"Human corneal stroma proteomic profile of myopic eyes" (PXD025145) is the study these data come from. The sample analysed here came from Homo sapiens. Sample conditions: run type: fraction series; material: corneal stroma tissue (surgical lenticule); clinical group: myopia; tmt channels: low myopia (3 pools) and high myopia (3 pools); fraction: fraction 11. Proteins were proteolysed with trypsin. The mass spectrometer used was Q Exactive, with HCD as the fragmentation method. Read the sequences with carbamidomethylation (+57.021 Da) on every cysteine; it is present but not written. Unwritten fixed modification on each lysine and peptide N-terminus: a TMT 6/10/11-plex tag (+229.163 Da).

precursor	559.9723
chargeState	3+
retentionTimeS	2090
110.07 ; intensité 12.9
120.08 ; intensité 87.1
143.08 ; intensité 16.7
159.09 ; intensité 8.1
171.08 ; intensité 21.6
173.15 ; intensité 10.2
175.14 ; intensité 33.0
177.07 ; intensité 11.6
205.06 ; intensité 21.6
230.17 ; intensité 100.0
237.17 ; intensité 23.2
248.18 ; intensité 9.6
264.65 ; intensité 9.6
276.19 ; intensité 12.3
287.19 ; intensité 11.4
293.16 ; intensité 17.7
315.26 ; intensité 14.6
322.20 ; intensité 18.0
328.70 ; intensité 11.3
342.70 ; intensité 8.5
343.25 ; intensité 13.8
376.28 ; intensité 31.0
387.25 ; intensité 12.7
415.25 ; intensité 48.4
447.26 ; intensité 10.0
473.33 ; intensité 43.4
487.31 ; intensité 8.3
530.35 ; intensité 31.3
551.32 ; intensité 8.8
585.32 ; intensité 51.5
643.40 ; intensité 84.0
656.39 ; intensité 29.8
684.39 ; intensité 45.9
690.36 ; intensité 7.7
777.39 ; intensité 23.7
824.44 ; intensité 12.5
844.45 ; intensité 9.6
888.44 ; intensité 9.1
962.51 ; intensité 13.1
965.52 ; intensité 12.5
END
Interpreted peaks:
376.28  y1
473.33  y2
237.17  y2++
530.35  y3
643.40  y4
322.20  y4++
287.19  b1
415.25  b2
585.32  b4
684.39  b5
888.44  b7
824.44  b7-CH4SO
387.25  a2
656.39  a5
143.08  internal P(ox)G-CO
171.08  internal P(ox)G
177.07  internal M(ox)G-CO
205.06  internal M(ox)G
120.08  imm. F
230.17  whole tag
Best candidate: GQP(ox)GVM(ox)GFP(ox)GPK
Reliability: 75%
Measured neutral mass: 1676.895 Da